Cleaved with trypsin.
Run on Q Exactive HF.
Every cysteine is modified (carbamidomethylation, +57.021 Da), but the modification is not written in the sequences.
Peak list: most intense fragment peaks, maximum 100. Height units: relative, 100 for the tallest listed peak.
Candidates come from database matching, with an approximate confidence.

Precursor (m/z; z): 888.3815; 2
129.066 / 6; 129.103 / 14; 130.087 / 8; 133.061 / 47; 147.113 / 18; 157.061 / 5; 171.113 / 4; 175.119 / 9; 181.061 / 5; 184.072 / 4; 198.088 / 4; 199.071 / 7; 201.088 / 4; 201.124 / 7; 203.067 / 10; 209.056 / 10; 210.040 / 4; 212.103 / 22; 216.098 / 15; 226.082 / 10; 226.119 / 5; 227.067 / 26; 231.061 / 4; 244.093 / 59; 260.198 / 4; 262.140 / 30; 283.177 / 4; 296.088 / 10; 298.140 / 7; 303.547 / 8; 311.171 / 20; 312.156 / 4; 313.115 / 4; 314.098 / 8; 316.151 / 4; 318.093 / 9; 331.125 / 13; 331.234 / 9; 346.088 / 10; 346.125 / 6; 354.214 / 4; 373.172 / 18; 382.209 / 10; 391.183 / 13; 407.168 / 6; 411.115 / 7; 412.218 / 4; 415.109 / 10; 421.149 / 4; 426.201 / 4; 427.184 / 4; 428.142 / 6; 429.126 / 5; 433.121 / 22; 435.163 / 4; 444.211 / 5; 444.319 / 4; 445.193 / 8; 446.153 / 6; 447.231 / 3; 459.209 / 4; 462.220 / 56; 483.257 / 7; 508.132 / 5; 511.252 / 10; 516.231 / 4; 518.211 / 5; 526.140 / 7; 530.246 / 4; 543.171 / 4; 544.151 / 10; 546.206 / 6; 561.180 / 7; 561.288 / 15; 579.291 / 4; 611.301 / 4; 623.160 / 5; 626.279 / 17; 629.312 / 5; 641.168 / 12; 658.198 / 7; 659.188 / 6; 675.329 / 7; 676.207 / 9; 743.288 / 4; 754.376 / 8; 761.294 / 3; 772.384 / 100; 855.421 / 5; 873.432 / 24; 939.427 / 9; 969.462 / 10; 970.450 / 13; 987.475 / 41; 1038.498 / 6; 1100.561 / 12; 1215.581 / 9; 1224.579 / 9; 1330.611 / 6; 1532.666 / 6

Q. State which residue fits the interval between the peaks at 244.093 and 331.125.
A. Here the gap is 87.032, a match for serine (S) with its residue mass of 87.032.

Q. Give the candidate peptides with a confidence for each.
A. DQSDDDINTPNVAEDK 0.99

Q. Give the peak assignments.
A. y1 at 147.113, y2 at 262.140, y3 at 391.183, y4 at 462.220, y5 at 561.288, y6 at 675.329, y7 at 772.384, y8 at 873.432, y9 at 987.475, y10 at 1100.561, y11 at 1215.581, y12 at 1330.611, y14 at 1532.666, b2 at 244.093, b3 at 331.125, b4 at 446.153, b5 at 561.180, b6 at 676.207, y1-H2O at 129.103, y1-NH3 at 130.087, y3-H2O at 373.172, y4-H2O at 444.211, y4-NH3 at 445.193, y7-H2O at 754.376, y8-H2O at 855.421, y9-H2O at 969.462, y9-NH3 at 970.450, b2-H2O at 226.082, b2-NH3 at 227.067, b3-H2O at 313.115, b3-NH3 at 314.098, b4-H2O at 428.142, b4-NH3 at 429.126, b5-H2O at 543.171, b5-NH3 at 544.151, b6-H2O at 658.198, a2 at 216.098, int. VA at 171.113, int. AE at 201.088, int. SD at 203.067, int. PN at 212.103, int. DD at 231.061, int. PNV at 311.171, int. SDD at 318.093, int. DDD at 346.088, int. PNVA at 382.209, int. TPNV at 412.218, int. SDDD at 433.121, int. PNVAE at 511.252, int. PNVAED at 626.279

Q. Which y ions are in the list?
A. y1, y2, y3, y4, y5, y6, y7, y8, y9, y10, y11, y12 and y14.